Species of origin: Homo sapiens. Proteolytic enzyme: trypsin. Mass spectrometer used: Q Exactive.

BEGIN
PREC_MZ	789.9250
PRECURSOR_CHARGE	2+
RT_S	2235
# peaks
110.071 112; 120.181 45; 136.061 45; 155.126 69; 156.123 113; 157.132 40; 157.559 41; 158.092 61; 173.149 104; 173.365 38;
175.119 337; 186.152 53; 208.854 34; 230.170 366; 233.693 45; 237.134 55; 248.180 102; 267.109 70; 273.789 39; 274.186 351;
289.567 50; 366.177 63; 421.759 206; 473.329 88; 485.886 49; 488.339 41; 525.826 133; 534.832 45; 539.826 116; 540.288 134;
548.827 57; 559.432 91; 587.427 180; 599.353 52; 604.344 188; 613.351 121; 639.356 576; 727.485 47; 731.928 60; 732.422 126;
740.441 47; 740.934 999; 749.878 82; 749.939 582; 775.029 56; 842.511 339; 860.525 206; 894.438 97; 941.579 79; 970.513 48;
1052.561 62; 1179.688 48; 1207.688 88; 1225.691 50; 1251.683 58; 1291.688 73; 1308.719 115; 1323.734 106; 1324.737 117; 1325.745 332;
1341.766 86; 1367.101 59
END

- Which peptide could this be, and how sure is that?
  [TMT6plex]-K[TMT6plex]AS[Phospho]DVHEVR
Posterior probability: 0.99
Close rivals: none found

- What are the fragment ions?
  110.07 is imm(H); 158.09 is y_1-NH3+; 175.12 is y_1+; 230.17 is cleaved tag; 237.13 is internal-VH; 267.11 is internal-HE; 274.19 is y_2+; 366.18 is internal-VHE; 421.76 is b_4-H3PO4++; 539.83 is b_6-H3PO4++; 540.29 is y_4+; 559.43 is a_1+; 587.43 is b_1+; 604.34 is b_7-H3PO4++; 639.36 is y_5+; 727.49 is b_3-H3PO4+; 740.93 is precursor-H3PO4++; 842.51 is b_4-H3PO4+; 894.44 is y_8-H3PO4+; 941.58 is b_5-H3PO4+; 1207.69 is b_7-H3PO4+

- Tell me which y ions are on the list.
  y1, y2, y4 and y5.

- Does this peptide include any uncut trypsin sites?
  1, C-terminal to K1.

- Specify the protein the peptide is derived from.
  Pyruvate kinase PKM (PKM, P14618), residues 247 to 255.

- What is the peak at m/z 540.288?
  The ion observed at m/z 540.288 is y_4+. It represents the last 4 residues (HEVR), charge 1+.